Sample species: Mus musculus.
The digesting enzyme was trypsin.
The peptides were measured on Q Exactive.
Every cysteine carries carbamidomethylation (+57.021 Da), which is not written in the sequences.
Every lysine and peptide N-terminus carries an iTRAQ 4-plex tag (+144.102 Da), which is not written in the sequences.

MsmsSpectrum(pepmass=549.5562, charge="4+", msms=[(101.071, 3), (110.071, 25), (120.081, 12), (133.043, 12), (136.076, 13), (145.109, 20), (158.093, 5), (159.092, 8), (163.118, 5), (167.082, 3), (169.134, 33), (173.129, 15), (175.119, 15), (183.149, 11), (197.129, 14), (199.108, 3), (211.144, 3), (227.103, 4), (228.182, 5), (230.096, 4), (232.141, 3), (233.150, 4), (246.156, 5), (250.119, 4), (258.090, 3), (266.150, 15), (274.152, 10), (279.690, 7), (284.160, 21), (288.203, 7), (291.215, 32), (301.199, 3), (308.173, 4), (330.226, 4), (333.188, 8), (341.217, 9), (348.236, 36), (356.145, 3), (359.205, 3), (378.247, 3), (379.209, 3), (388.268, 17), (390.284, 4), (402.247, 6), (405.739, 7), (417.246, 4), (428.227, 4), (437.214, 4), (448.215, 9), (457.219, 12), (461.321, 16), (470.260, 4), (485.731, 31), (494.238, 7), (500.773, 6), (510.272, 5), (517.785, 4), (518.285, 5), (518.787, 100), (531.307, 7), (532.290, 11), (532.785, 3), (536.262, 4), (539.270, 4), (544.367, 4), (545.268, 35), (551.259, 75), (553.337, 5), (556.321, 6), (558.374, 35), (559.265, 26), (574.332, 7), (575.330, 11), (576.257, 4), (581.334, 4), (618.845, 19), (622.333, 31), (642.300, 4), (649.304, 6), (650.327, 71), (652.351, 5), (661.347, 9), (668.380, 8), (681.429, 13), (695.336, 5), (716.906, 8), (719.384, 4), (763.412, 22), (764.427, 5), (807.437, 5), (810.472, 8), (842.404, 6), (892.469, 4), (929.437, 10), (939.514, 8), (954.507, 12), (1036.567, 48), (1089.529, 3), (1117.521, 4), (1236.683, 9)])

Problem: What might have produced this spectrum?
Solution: EYGGVLPVSLPEEHRPK (very high)

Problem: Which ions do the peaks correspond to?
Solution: 110.07 imm H; 136.08 imm Y; 145.11 whole tag; 169.13 int PV-CO; 183.15 int LP-CO; 197.13 int PV; 199.11 int PE-CO; 211.14 int LP; 227.10 int PE; 246.16 a(1); 266.15 int PVS-H2O; 274.15 b(1); 284.16 int PVS; 291.22 y(1); 341.22 y(4)(2+); 356.15 int PEE; 388.27 y(2); 405.74 y(5)(2+); 437.21 b(2); 470.26 y(6)(2+); 494.24 b(3); 510.27 y(7)-NH3(2+); 518.79 y(7)(2+); 544.37 y(3); 551.26 b(4); 575.33 y(8)(2+); 618.85 y(9)(2+); 622.33 a(5); 649.30 int PEEHR; 650.33 b(5); 668.38 y(10)(2+); 681.43 y(4); 716.91 y(11)(2+); 763.41 b(6); 810.47 y(5); 939.51 y(6); 1036.57 y(7); 1236.68 y(9)

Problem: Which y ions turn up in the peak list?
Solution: y1, y2, y3, y4, y5, y6, y7, y8, y9, y10 and y11.

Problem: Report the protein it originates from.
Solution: Sperm-associated microtubule inner protein 4 (Spmip4, Q9D5Y0), residues 65 to 81.

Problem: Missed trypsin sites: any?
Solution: Zero missed sites.

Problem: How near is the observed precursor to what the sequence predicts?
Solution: The theoretical value, m/z 549.5570, yields a relative error of -1.5 ppm.